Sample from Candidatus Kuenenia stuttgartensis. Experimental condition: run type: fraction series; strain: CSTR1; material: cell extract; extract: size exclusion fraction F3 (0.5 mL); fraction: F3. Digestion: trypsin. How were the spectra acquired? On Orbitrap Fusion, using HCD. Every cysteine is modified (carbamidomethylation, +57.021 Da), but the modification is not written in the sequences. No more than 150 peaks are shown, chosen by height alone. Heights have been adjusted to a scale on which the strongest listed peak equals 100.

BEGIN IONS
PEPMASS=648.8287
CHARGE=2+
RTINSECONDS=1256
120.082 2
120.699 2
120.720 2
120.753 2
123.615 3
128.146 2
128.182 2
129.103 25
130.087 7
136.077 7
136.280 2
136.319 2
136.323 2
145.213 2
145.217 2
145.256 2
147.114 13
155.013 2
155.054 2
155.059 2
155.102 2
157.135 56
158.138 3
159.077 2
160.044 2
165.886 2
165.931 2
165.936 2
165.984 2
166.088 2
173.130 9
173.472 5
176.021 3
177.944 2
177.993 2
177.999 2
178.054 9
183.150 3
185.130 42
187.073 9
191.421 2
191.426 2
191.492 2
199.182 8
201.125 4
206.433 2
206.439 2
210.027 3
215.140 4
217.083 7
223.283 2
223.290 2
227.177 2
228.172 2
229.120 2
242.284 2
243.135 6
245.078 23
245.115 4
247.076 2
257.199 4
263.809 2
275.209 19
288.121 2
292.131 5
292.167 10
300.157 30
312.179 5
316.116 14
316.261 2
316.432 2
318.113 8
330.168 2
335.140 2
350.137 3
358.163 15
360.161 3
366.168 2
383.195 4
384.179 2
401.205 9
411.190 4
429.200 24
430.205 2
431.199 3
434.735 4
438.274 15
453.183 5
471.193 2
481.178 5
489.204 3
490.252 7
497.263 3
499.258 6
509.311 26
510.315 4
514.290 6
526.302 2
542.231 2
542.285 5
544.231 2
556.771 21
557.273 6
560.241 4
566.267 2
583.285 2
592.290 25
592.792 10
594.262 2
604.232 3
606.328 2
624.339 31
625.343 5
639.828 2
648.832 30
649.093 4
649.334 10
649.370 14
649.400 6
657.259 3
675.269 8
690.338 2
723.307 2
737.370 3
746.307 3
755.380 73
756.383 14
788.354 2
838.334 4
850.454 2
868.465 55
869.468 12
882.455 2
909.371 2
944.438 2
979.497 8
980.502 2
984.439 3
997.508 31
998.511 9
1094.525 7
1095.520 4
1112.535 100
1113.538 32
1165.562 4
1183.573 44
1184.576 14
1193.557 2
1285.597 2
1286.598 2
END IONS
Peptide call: LADELMDAYKK
Estimated confidence: high
PTMs: none; Elemental formula: C57H93N13O19S; Calculated mass: 1295.6431 Da; Bond coverage: 10 of 10; Order not shown by the fragments: none
Assigned peaks:
1112.535,y9
755.380,y6
157.135,a2
868.465,y7
1183.573,y10
185.130,b2
1113.538,y9 isotope
624.339,y5
997.508,y8
648.832,precursor^2+
300.157,b3
509.311,y4
129.103,y1-18
592.290,y10^2+
429.200,b4
245.078,internal DE
556.771,y9^2+
275.209,y2
438.274,y3
358.163,internal DEL
756.383,y6 isotope
316.116,internal ADE
1184.576,y10 isotope
147.114,y1
869.468,y7 isotope
649.334,precursor^2+ isotope
292.167,internal YK
592.792,y10^2+ isotope
401.205,a4
187.073,internal AD
998.511,y8 isotope
979.497,y8-18
318.113,internal MDA
136.077,Imm-Y
217.083,internal DE-28
130.087,y1-17
490.252,y8-18^2+
1094.525,y9-18
514.290,a5
243.135,internal EL
499.258,y8^2+
557.273,y9^2+ isotope
481.178,internal MDAY
542.285,b5
625.343,y5 isotope
510.315,y4 isotope
434.735,y7^2+
411.190,b4-18
215.140,internal EL-28
1165.562,y10-18
1095.520,y9-18 isotope
257.199,y2-18
431.199,internal LMDA
737.370,y6-18
360.161,internal LMD
350.137,internal DAY
489.204,internal DELM
158.138,a2 isotope
159.077,internal AD-28
583.285,y10-18^2+
980.502,y8-18 isotope
430.205,b4 isotope
850.454,y7-18
788.354,b7
639.828,precursor-18^2+
247.076,internal MD
606.328,y5-18